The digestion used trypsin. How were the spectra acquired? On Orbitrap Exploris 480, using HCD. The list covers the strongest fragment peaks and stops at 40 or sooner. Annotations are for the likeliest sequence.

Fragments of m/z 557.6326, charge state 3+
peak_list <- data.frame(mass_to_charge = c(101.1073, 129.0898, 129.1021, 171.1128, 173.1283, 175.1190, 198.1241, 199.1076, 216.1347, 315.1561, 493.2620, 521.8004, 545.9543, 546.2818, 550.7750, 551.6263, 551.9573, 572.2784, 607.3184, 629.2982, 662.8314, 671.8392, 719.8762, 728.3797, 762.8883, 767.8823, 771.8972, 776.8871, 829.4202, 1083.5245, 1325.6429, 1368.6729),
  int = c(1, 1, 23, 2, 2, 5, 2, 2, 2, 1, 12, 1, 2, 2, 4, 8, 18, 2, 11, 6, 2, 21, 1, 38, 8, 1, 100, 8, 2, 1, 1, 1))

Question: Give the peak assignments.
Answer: y1 at 175.12 | y5 at 572.28 | y6 at 629.30 | y6^2+ at 315.16 | y8 at 829.42 | y9^2+ at 493.26 | y10^2+ at 550.78 | y11^2+ at 607.32 | y12^2+ at 671.84 | y14^2+ at 771.90 | b2 at 216.13 | b9^2+ at 521.80 | y10-NH3 at 1083.52 | y12-NH3 at 1325.64 | y12-H2O^2+ at 662.83 | y13-NH3^2+ at 719.88 | y14-H2O^2+ at 762.89 | b2-H2O at 198.12 | b2-NH3 at 199.11 | a1 at 101.11 | precursor-H2O^3+ at 551.63 | precursor-NH3^3+ at 551.96

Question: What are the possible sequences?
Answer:
1. KSIELDRTVGPNGER, confident

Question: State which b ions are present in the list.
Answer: b2 and b9.

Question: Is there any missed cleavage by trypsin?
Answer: 2, on the C-terminal side of K1 and R7.